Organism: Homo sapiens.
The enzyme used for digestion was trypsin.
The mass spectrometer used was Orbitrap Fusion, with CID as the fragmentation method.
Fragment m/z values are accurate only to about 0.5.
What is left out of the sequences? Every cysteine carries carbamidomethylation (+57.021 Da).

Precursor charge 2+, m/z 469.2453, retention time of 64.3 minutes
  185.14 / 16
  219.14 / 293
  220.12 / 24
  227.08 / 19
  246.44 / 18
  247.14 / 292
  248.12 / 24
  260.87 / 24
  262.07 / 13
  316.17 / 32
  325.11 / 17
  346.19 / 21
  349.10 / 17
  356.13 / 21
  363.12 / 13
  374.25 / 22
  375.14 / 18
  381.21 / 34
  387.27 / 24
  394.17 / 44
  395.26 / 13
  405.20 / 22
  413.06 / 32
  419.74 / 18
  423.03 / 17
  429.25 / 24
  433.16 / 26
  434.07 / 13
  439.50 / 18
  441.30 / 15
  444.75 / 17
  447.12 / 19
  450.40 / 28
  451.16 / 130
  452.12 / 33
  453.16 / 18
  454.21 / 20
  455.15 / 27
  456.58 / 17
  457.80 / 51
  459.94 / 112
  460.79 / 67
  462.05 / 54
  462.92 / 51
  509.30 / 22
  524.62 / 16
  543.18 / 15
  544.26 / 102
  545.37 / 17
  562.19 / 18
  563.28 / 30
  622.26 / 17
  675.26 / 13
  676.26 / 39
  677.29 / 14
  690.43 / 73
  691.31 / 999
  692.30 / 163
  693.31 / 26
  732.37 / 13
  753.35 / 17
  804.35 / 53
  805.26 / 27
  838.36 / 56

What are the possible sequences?
1) VFFDLMR[+10.0083] | 99%

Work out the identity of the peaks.
691.31 y5
219.14 a2
247.14 b2
692.30 y5 isotope
459.94 precursor-H2O++
544.26 y4
838.36 y6
394.17 b3
316.17 y2
429.25 y3
509.30 b4
346.19 y5++
545.37 y4 isotope
395.26 b3 isotope

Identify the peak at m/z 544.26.
Ion: y4. m/z: 544.26. Corresponds to the last 4 residues (DLMR), charge 1+.

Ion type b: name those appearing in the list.
b2, b3 and b4.

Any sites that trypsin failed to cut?
Zero.

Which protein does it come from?
Ras-related protein Ral-A (RALA, P11233), residues 167 to 173 (shared; other genes: 1).